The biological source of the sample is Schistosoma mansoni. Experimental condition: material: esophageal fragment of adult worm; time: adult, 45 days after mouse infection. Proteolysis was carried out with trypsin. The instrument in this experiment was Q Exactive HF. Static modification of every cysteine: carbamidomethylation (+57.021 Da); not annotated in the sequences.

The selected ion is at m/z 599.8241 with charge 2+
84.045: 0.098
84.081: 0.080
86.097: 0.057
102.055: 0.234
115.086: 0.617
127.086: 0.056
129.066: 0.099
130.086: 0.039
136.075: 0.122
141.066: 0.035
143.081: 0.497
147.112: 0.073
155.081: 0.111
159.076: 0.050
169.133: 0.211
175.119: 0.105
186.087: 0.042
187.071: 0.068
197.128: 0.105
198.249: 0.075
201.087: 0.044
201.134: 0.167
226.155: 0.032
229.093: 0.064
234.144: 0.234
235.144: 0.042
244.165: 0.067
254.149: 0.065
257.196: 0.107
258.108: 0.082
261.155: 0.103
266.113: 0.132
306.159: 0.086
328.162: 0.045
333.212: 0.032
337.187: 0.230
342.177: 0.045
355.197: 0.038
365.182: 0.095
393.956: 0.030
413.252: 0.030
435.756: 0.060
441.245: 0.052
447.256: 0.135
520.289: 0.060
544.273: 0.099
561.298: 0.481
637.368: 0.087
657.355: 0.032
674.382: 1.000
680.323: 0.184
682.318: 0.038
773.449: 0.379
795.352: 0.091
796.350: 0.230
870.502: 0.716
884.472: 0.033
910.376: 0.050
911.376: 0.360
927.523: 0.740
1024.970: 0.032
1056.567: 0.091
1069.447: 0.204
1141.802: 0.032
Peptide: AAEGPVLNNVSK [near certain]
Elemental formula: C51H87N15O18; Calculated monoisotopic mass: 1197.6354 Da; Precursor error: -1.4 ppm; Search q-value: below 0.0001; Protein: Collagen IV NC1 domain-containing protein (A0A5K4EZW0); Location: 1757-1768; Order not shown by the fragments: none
Fragment matches:
84.045  immonium E-18
84.081  immonium K-17
86.097  immonium L/I
102.055  immonium E
115.086  a_2
127.086  int(GP-28)
130.086  y_1-17
143.081  b_2
147.112  y_1
155.081  int(GP)
159.076  int(EG-28)
169.133  int(PV-28)
187.071  int(EG)
197.128  int(PV)
201.087  int(AE)
229.093  int(NN)
234.144  y_2
254.149  int(GPV)
258.108  int(AEG)
328.162  int(NNV)
333.212  y_3
342.177  int(LNN)
435.756  y_8^2
441.245  int(VLNN)
447.256  y_4
544.273  y_5-17
561.298  y_5
637.368  int(PVLNNV)
657.355  y_6-17
674.382  y_6
773.449  y_7
870.502  y_8
927.523  y_9
1056.567  y_10
Further peaks fit a co-eluting peptide: GAGTDDCTLMR (2+, m/z 598.75): b_2 129.066, y_1 175.119, b_3 186.087, y_2 306.159, y_4 520.289, y_5 680.323, y_6 795.352, y_7 910.376